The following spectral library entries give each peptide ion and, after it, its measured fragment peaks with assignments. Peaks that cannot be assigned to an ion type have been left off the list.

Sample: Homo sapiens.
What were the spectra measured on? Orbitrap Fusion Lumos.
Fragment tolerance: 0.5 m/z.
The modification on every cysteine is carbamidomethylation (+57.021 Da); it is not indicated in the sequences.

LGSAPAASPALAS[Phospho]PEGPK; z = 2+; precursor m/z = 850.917
[171.12, 33] [b(2)+] [226.14, 30] [y(2)-H2O+] [244.19, 25] [y(2)+] [258.23, 92] [b(3)+] [283.24, 28] [y(3)-H2O+]
[301.25, 53] [y(3)+] [311.18, 29] [b(4)-H2O+] [426.23, 24] [b(5)+] [527.39, 52] [y(5)+] [567.48, 26] [y(11)++]
[667.45, 29] [y(7)-H3PO4+] [687.07, 40] [y(14)++] [780.43, 30] [y(8)-H3PO4+] [878.59, 23] [y(8)+] [948.58, 93] [y(10)-H3PO4+]
[949.62, 100] [y(9)+] [1035.66, 41] [y(11)-H3PO4+] [1046.66, 67] [y(10)+] [1275.83, 52] [y(13)+] [1276.83, 25] [y(13)+ 13C]
Chance of being right: 0.99